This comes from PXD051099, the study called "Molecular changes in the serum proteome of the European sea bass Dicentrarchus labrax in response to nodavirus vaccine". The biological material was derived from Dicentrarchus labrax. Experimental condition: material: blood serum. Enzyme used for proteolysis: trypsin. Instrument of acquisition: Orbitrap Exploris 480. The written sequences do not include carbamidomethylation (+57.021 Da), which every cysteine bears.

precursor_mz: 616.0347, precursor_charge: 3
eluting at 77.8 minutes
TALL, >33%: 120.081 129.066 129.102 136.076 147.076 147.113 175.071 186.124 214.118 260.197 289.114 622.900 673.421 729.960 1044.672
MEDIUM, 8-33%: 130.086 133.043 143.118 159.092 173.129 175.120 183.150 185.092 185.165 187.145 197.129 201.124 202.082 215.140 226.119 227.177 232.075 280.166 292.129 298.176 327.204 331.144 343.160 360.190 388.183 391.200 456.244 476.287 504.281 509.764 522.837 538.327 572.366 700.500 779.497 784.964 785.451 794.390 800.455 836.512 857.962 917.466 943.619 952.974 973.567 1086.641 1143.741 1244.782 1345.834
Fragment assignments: {"y1+ +K": 147.113, "y2+ +L": 260.197, "y3++ +I": 187.145, "y6+ +TIL": 700.500, "y8+ +DK": 943.619, "y9+ +T": 1044.672, "y9++": 522.837, "y10+ +V": 1143.741, "y10++": 572.366, "y11+ +T": 1244.782, "y11++": 622.900, "y12+ +T": 1345.834, "y12++": 673.421, "y13++ +I": 729.960, "y14++ +V": 779.497, "y15++ +N": 836.512, "b2+ +SS": 175.071, "b3+ +N": 289.114, "b4+ +V": 388.183, "y1-H2O+": 129.102, "y1-NH3+": 130.086, "b15-NH3++": 785.451, "a2+": 147.076, "a4+": 360.190, "int. TV-CO": 173.129, "int. NV-CO": 186.124, "int. IT-H2O": 197.129, "int. TV": 201.124, "int. SN": 202.082, "int. NV": 214.118, "int. IT": 215.140, "int. IL": 227.177, "int. NVI": 327.204}
Best match: SSNVITTVTDKTILILK
Posterior probability: 99%
Modified residues: none | Calculated mass: 1845.0823 Da | Error: -0.0 ppm | Bond coverage: 12 of 16 | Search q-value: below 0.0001 | Source protein: Vitellogenin domain-containing protein (pum2, A0A8C4GTF6) | Location: 2992-3008 | Neutral mass: 1845.082 Da